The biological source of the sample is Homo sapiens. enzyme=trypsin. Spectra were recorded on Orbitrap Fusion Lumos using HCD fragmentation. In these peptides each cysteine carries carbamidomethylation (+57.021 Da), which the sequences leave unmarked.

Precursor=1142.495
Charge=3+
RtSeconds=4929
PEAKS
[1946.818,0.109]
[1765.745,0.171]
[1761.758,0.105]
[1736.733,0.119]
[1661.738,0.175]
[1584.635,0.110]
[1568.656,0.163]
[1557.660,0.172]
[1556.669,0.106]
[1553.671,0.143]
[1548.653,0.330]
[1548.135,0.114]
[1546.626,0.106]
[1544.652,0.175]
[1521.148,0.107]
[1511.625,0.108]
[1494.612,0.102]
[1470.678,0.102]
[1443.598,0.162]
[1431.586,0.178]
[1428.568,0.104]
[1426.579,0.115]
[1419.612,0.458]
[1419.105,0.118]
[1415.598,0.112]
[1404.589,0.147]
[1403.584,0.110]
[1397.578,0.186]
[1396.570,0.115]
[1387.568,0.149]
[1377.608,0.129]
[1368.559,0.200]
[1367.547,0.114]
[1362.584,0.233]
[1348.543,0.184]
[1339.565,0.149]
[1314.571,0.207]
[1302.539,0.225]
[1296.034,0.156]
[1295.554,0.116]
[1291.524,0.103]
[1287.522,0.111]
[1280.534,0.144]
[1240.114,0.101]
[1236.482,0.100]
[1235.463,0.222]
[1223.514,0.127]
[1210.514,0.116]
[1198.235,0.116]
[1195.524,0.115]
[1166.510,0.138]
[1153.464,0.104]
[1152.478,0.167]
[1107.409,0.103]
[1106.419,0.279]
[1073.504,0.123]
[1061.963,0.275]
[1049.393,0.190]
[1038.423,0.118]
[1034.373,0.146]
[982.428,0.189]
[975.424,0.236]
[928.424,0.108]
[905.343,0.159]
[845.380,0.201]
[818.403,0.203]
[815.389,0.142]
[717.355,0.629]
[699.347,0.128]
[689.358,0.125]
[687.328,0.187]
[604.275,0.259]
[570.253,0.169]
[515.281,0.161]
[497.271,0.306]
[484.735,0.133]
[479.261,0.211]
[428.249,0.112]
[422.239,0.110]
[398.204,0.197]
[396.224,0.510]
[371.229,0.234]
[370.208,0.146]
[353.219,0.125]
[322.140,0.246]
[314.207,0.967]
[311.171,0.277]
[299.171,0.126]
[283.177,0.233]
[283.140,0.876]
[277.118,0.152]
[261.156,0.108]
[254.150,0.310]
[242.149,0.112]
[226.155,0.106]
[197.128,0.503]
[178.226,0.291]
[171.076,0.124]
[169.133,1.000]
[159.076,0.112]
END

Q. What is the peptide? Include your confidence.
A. SAYPGQITSNM[Oxidation]FCAGYLEGGKDSCQGDSGGPVV - near certain

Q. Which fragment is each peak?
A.
- 159.076: b(2)
- 254.150: int. GPV
- 283.140: int. PGQ
- 299.171: int. GQI
- 311.171: int. GGPV
- 314.207: y(3)
- 322.140: b(3)
- 353.219: y(4)-H2O
- 371.229: y(4)
- 396.224: int. PGQI
- 428.249: y(5)
- 497.271: y(6)-H2O
- 515.281: y(6)
- 604.275: b(6)
- 687.328: y(8)
- 689.358: a(7)
- 699.347: b(7)-H2O
- 717.355: b(7)
- 815.389: y(9)
- 818.403: b(8)
- 975.424: y(10)
- 1166.510: b(11)
- 1296.034: y(25)-NH3++
- 1362.584: y(14)
- 1419.612: y(15)
- 1544.652: b(14)
- 1548.135: b(30)-NH3++
- 1548.653: y(16)
- 1584.635: b(15)-NH3
- 1661.738: y(17)

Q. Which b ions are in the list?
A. b2, b3, b6, b7, b8, b11 and b14.

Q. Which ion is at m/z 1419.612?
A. Assignment for m/z 1419.612: y(15), i.e. the last 15 residues (GGKDSCQGDSGGPVV), charge 1+.

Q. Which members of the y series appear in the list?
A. y3, y4, y5, y6, y8, y9, y10, y14, y15, y16 and y17.